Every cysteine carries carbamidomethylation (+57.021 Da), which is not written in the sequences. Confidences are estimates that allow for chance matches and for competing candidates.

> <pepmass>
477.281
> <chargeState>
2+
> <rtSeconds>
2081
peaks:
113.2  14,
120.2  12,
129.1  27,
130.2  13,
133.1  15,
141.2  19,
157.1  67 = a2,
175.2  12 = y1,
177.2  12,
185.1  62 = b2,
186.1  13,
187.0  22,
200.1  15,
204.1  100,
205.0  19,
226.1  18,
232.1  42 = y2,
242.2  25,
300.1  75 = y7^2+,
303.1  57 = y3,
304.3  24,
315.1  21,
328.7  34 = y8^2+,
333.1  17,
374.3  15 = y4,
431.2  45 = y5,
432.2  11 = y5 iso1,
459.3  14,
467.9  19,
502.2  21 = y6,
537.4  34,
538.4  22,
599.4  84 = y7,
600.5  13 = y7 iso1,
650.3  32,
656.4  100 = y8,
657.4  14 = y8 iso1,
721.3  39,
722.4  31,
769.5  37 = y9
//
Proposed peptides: {"ALLGPAGAAGR": 0.99}
PTMs: none
Formula: C41H72N14O12
Theoretical neutral mass: 952.5454 Da
Backbone bonds with an ion: 9 of 10
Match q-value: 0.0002
Organism: Methylorubrum extorquens
Precursor neutral mass: 952.547 Da

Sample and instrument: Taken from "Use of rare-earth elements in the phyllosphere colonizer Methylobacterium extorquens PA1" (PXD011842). This sample is of Methylorubrum extorquens PA1 origin. Sample details: strain: PA1; material: bacterial cells. Peptides were generated by digestion with trypsin. Run on Orbitrap Fusion, fragmented with HCD. Fragments were measured at unit resolution, so match them within 0.5 m/z.